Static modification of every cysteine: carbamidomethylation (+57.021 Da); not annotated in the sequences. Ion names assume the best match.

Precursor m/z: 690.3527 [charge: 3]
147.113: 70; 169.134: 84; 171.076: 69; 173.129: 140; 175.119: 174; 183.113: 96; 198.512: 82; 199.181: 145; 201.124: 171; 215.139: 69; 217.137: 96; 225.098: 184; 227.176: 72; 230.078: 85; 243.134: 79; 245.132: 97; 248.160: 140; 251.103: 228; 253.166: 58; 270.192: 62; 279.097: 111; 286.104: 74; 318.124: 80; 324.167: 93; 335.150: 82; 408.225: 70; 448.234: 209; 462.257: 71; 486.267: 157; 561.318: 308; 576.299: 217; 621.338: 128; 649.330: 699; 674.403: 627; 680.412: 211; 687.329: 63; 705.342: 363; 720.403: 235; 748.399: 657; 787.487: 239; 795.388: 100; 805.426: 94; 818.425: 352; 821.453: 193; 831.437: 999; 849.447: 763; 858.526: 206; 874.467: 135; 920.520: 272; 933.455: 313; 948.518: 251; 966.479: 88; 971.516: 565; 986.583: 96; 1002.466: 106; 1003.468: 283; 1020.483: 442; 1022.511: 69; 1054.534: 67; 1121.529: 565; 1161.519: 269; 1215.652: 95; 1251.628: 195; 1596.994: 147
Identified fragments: b7-H2O (831.437); b7 (849.447); b5 (649.330); b6 (748.399); y10 (1121.529); y9 (1020.483); y6 (705.342); y7 (818.425); y8 (933.455); a8 (920.520); b8 (948.518); a6 (720.403); internal SY (251.103); y5 (576.299); b11 (1251.628); a7 (821.453); internal VT (201.124); b4 (486.267); y2 (248.160); internal VT-CO (173.129); a5 (621.338); y9-H2O (1002.466); b14-H2O++ (795.388); internal VT-H2O (183.113); internal ND (230.078); internal LE (243.134); y4 (462.257); y1 (147.113); internal LE-CO (215.139); y6-H2O (687.329); b2 (270.192); b2-NH3 (253.166)
Rank 1: RLESYVTVTSDLENDVTK (near certain, 99%)
Formula: C88H145N23O34; Monoisotopic mass: 2068.0324 Da; Explained intensity: 61%; Measured neutral mass: 2068.036 Da; Order not fixed by the main ion series: R1-L2, E3-S4, D15-V16

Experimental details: Taxonomy: Schistosoma mansoni. Sample details: material: esophageal fragment; time: adult, 45 days after mouse infection. For digestion, trypsin was used.